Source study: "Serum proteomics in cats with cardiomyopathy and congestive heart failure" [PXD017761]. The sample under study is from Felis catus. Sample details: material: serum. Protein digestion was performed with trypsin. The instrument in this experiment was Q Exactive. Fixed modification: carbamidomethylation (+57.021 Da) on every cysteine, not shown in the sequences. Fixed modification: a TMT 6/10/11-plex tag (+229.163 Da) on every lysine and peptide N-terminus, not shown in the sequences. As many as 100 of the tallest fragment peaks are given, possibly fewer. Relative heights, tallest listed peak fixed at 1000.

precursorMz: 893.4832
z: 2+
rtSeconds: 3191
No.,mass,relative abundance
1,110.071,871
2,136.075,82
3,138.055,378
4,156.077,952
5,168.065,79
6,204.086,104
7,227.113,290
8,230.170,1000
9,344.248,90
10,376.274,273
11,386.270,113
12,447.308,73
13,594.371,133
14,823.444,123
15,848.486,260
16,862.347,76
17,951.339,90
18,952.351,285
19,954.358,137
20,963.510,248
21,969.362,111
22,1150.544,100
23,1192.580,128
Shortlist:
1. RLHPDDNDFAK, 99%
PTMs: only the fixed ones | Molecular formula: C73[13C]8H126N20[15N]2O23 | Error: -3.2 ppm | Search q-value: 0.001 | Species: Felis catus | Measured neutral mass: 1784.952 Da | Order not shown by the fragments: L2-H3, P4-D5, N7-D8
Labelled peaks: y1 376.274, y2 447.308, y3 594.371, y5 823.444, y8 1150.544, b1 386.270, b5 848.486, b6 963.510, b8 1192.580, imm H 110.071, intact tag 230.170